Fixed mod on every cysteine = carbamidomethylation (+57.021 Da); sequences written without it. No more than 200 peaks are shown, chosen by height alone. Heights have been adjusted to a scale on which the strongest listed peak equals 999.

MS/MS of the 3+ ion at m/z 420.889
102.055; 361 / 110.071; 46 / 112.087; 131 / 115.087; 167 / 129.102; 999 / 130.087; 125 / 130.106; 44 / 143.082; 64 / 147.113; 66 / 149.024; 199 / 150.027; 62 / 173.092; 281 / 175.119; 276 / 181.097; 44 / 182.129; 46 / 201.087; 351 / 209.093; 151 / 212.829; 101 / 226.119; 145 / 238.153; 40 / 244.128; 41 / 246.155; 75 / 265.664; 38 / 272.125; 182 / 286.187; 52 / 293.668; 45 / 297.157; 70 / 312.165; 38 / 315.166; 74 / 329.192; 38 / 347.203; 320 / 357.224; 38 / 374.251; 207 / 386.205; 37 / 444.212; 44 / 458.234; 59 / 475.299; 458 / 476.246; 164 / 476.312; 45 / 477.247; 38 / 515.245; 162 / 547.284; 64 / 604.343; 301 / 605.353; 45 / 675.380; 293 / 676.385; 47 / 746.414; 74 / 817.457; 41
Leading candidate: DKAEAAAETARK - confident, 99%
Mods: none
Elemental formula: C51H89N17O20
Matched intensity: 61%
Backbone bonds with an ion: 9 of 11
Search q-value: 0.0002
Ions assigned: immonium E = 102.055, immonium R-NH3 = 112.087, y1-H2O = 129.102, y1-NH3 = 130.087, y1-H2O 13C = 130.106, y1 = 147.113, b2-H2O = 226.119, y4(2+) = 238.153, b2 = 244.128, int. AEA = 272.125, y2-NH3 = 286.187, y5-H2O(2+) = 293.668, b3-H2O = 297.157, b3 = 315.166, y6-H2O(2+) = 329.192, y3-NH3 = 357.224, y3 = 374.251, b4 = 444.212, int. ETAR = 458.234, y4 = 475.299, b5 = 515.245, y5 = 604.343, y6 = 675.380, y6 13C = 676.385, y7 = 746.414, y8 = 817.457

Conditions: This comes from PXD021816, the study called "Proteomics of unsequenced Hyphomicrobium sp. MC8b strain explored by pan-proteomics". This one is from Hyphomicrobium sp. MC8b. Conditions of this sample: strain: MC8b; material: cells; medium: mineral minimal medium; time: exponential phase; genome: PRJEB40967. The digestion used trypsin. The data come from Q Exactive HF.